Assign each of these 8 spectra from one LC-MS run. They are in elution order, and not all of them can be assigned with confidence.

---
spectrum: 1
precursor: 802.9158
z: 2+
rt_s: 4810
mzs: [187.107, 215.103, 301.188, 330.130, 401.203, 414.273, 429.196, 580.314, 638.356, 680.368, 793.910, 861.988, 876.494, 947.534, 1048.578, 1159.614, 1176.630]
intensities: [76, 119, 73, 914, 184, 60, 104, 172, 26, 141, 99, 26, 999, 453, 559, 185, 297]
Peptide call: VDDVQTAPVHELGPK (99%)
Modifications: none
Observed mass: 1603.817 Da
Labelled peaks: 187.107: a2 | 215.103: b2 | 301.188: y3 | 330.130: b3 | 401.203: a4 | 414.273: y4 | 429.196: b4 | 580.314: y11-NH3 2+ | 638.356: y12 2+ | 680.368: y6 | 793.910: prec-H2O 2+ | 876.494: y8 | 947.534: y9 | 1048.578: y10 | 1159.614: y11-NH3 | 1176.630: y11

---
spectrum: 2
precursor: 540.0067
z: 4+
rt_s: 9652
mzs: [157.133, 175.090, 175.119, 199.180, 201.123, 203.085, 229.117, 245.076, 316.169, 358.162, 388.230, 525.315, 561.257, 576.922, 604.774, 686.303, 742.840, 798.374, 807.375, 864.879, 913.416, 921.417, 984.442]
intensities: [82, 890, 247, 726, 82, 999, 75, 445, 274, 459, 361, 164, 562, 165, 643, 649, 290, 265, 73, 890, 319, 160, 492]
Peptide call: MALIDELYSHADSEGHAAAR (99%)
Modifications: none
Observed mass: 2155.998 Da
Labelled peaks: 175.090: a2 | 175.119: y1 | 201.123: int ID-CO | 203.085: b2 | 229.117: int ID | 245.076: int DE | 316.169: b3 | 358.162: int IDE | 388.230: y4 | 561.257: y11 2+ | 576.922: y16 3+ | 604.774: y12 2+ | 686.303: y13 2+ | 742.840: y14 2+ | 798.374: y8 | 807.375: y15 2+ | 864.879: y16 2+ | 913.416: y9 | 921.417: y17 2+ | 984.442: y10

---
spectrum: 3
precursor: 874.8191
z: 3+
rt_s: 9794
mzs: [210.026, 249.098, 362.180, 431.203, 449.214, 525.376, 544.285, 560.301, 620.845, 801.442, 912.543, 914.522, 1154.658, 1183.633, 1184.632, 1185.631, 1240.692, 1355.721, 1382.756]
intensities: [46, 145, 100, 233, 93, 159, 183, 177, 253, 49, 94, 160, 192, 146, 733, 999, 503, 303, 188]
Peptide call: KIAIVTTGGAGGQIDPTQIQIADLNK (45%) or KLAIVTTGGAGGQIDPTQIQIADLNK (45%)
The sequence fits with Ile and with Leu.
Observed mass: 2621.435 Da
Labelled peaks, assuming the first: 525.376: b5 | 560.301: y5 | 620.845: y11 2+ | 801.442: y7 | 912.543: b10 | 914.522: y8 | 1154.658: b13 | 1240.692: y11 | 1355.721: y12 | 1382.756: b15

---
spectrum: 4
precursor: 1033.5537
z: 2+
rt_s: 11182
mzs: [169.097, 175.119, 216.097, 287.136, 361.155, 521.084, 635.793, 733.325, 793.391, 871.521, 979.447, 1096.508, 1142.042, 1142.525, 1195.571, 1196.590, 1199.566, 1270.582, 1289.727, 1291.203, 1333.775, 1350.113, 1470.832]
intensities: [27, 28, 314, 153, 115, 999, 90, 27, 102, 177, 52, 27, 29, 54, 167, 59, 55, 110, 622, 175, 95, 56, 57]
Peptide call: FGEYVHSLYVPTSLNLVK (60%) or something else (40%)
Observed mass: 2065.093 Da
Labelled peaks: 733.325: b6 | 871.521: y8 | 1096.508: b9 | 1195.571: b10 | 1333.775: y12 | 1470.832: y13

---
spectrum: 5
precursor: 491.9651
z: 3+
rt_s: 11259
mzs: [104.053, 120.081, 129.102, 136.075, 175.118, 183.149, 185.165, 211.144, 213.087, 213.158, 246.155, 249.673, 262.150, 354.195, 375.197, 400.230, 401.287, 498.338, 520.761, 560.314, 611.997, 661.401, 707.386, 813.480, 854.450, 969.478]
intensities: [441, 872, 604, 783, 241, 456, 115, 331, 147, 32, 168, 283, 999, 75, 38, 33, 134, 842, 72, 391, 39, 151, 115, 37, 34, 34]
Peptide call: LKVLFPDYPILR (85%) or LKVIFPDYPILR (5%)
The sequence fits with Ile and with Leu.
Modifications: none
Observed mass: 1472.873 Da
Labelled peaks, assuming the first: 120.081: imm(F) | 136.075: imm(Y) | 175.118: y1 | 183.149: int PI-CO | 185.165: int VL-CO | 211.144: int PI | 213.087: int PD | 213.158: int VL | 249.673: y4 2+ | 401.287: y3 | 498.338: y4 | 661.401: y5 | 813.480: b7

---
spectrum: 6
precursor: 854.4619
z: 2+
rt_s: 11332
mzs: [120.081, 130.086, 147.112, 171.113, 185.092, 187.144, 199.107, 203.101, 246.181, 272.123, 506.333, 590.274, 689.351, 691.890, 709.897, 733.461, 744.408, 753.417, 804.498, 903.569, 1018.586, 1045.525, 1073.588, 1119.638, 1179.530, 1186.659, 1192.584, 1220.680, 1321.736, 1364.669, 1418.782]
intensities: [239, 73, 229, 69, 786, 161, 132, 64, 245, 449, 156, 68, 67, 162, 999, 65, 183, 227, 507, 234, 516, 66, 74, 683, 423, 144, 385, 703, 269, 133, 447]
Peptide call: TTSPTTTDVANLFIVK (99%)
Modifications: none
Observed mass: 1706.909 Da
Labelled peaks: 120.081: imm(F) | 130.086: y1-NH3 | 147.112: y1 | 171.113: int VA | 185.092: b2-H2O | 199.107: int PT | 203.101: b2 | 246.181: y2 | 272.123: b3-H2O | 506.333: y4 | 709.897: y13 2+ | 733.461: y6 | 744.408: y14-H2O 2+ | 753.417: y14 2+ | 804.498: y7 | 903.569: y8 | 1018.586: y9 | 1119.638: y10 | 1220.680: y11 | 1321.736: y12 | 1418.782: y13

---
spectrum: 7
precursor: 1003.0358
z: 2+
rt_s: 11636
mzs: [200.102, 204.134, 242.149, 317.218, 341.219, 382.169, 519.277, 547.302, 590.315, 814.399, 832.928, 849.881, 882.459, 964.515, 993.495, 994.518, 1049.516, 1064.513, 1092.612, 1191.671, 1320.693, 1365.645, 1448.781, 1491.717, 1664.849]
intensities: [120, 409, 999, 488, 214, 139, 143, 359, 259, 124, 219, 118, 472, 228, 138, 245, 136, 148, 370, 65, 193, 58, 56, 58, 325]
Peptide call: IQVSEQEVKNFLASDLGK (99%)
Modifications: none
Observed mass: 2004.057 Da
Labelled peaks: 204.134: y2 | 242.149: b2 | 317.218: y3 | 341.219: b3 | 519.277: y5 | 590.315: y6 | 814.399: b7 | 832.928: y15 2+ | 882.459: y16 2+ | 964.515: y9 | 994.518: prec-NH3 2+ | 1092.612: y10 | 1191.671: y11 | 1448.781: y13 | 1664.849: y15

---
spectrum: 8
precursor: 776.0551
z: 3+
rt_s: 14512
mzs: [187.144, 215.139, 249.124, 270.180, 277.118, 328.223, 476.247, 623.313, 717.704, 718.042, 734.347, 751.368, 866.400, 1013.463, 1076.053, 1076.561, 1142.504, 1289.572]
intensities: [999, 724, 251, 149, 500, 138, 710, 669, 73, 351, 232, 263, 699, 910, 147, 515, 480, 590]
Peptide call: TILWNGPVGVFEFDQFGNGTK (90%)
Modifications: none
Observed mass: 2325.143 Da
Labelled peaks: 187.144: a2 | 215.139: b2 | 249.124: int FE-CO | 277.118: int FE | 328.223: b3 | 476.247: y5 | 623.313: y6 | 734.347: y7-NH3 | 751.368: y7 | 866.400: y8 | 1013.463: y9 | 1142.504: y10 | 1289.572: y11

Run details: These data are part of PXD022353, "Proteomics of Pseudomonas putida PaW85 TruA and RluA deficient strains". Species of origin: Pseudomonas putida KT2440. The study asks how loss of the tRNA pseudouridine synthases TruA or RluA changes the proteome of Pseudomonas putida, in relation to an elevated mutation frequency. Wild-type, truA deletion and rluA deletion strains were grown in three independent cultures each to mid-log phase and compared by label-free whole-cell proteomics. Conditions of this sample: strain: PaW85 (KT2440 isogenic); material: whole cells; genotype: truA deletion; medium: M9 glucose + casamino acids; time: mid-log phase. Peptides were generated by digestion with trypsin. Run on LTQ Orbitrap XL.